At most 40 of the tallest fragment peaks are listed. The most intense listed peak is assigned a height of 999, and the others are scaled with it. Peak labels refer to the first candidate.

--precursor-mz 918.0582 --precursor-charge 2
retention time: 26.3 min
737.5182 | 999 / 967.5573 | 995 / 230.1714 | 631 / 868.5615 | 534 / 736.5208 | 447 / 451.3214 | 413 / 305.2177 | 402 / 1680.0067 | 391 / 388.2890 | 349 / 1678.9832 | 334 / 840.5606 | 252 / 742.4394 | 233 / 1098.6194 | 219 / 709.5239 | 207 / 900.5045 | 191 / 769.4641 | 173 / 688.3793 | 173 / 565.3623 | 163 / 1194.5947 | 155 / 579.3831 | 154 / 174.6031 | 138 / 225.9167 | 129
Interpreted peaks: intact tag = 305.2177, y1 = 451.3214, y2 = 579.3831, a1 = 709.5239, b1 = 737.5182, y3 = 742.4394, a2 = 840.5606, b2 = 868.5615, y5 = 967.5573
Top hit: (+304.21)-K(+304.21)MPQYQK(+304.21)
Estimated probability: 0.99
Modified residues: a TMTpro tag on the N-terminus, a TMTpro tag on K1 and a TMTpro tag on K7
Formula: C65[13C]21H142N14[15N]6O20S
Monoisotopic mass: 1834.0957 Da
Matched intensity: 55%
Cleavages seen: 5 of 6
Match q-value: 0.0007
Measured neutral mass: 1834.102 Da

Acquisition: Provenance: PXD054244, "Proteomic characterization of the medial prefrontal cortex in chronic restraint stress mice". The sample material stems from Mus musculus. Sample conditions: material: medial prefrontal cortex. The protease used was trypsin. For these measurements the instrument was Orbitrap Fusion Lumos.